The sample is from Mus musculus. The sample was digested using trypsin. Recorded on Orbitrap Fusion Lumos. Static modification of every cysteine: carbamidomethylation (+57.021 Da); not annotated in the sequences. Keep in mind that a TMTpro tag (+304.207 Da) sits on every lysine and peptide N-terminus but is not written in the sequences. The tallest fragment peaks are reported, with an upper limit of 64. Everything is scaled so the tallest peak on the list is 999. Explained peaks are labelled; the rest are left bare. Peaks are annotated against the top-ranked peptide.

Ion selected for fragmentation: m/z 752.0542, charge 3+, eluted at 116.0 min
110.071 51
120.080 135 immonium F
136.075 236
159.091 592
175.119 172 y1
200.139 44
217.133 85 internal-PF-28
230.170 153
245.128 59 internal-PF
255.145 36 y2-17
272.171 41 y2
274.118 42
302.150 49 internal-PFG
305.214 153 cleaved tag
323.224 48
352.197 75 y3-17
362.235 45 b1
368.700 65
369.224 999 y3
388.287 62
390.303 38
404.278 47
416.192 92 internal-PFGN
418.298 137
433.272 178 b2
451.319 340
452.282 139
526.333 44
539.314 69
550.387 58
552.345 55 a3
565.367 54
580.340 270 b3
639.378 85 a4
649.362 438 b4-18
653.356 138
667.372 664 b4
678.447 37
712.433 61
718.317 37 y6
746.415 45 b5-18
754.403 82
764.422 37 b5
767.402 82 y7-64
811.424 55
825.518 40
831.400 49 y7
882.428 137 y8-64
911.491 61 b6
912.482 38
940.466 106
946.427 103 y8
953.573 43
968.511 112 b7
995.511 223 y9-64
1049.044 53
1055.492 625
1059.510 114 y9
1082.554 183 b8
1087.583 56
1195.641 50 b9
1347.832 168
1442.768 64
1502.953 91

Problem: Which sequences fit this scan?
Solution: GAFSPFGNIIDLSM(+15.99)DPPR, probability 99%

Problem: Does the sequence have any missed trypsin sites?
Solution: It has none.